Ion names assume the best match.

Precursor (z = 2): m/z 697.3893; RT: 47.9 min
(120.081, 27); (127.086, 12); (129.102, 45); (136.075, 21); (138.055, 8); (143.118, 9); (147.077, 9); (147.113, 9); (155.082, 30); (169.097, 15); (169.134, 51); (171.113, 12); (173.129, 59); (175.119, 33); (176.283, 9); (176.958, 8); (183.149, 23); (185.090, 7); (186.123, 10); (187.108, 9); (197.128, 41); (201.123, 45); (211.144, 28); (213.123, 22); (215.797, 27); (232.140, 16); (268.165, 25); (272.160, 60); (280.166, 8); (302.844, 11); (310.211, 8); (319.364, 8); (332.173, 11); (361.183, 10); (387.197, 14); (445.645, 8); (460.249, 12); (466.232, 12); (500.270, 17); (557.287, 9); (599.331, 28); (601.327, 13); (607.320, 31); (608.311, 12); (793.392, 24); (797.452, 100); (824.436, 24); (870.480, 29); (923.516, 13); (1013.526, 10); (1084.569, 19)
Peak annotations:
797.45 y7
272.16 internal VAT
175.12 y1
211.14 b2
268.17 internal PVA
183.15 a2
1084.57 y10
387.20 y3
601.33 y5
1013.53 y9
310.21 b3
Peptide call: IPVATDPVTLPDR, 0.99
Modifications: none | Elemental formula: C62H104N16O20 | Calculated monoisotopic mass: 1392.7613 Da | Precursor error: +2.0 ppm | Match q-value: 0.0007 | Measured neutral mass: 1392.764 Da | Peptide ends: one end was not made by the enzyme | Residues whose order the peaks leave open: I1-P2, T5-D6, P7-V8, T9-L10, P11-D12

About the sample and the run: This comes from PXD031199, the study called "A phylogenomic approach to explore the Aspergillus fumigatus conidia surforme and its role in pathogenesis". Conditions of this sample: material: conidial surface peptides (trypsin shaving); medium: potato dextrose agar. Enzymatic digestion was performed using trypsin. Instrument used: Q Exactive HF.